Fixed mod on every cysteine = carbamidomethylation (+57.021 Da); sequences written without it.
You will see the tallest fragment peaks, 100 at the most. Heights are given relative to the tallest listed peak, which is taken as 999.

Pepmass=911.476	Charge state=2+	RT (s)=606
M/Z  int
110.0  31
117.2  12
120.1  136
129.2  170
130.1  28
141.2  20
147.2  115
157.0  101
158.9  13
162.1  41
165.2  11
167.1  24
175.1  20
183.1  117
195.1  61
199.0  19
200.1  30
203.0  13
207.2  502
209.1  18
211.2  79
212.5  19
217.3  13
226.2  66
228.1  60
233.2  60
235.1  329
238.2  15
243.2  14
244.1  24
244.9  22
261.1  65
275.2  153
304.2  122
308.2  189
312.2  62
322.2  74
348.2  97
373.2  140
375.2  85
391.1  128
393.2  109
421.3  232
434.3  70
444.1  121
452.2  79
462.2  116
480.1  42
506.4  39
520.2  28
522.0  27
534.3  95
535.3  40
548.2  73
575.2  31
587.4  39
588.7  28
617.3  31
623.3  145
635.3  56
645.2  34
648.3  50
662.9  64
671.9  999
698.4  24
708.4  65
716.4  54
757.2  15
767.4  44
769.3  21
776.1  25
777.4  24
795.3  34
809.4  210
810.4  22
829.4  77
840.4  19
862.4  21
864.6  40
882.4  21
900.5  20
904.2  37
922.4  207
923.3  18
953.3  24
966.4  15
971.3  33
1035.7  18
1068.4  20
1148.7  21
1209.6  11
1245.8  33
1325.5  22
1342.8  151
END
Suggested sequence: SFSSAPPLILTCSADKK (confidence 99%)
Precursor neutral mass: 1820.937 Da | Order not shown by the fragments: S1-F2, S4-A5, C12-D15
Interpreted peaks: 120.1 = immonium F | 129.2 = y1-H2O | 147.2 = y1 | 207.2 = a2 | 235.1 = b2 | 275.2 = y2 | 304.2 = b3-H2O | 322.2 = b3 | 373.2 = y3-NH3 | 391.1 = b4-H2O | 452.2 = a5 | 462.2 = b5-H2O | 480.1 = b5 | 623.3 = y11 2+ | 671.9 = y12 2+ | 708.4 = y6 | 809.4 = y7 | 810.4 = y7 M+1 | 900.5 = b9 | 922.4 = y8 | 923.3 = y8 M+1 | 1148.7 = y10 | 1245.8 = y11 | 1342.8 = y12

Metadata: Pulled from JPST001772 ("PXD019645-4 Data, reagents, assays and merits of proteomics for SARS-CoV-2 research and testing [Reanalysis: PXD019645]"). Peptides were generated by digestion with trypsin. MS/MS acquired on Orbitrap Fusion Lumos. Expect fragment mass errors of up to 0.5 m/z.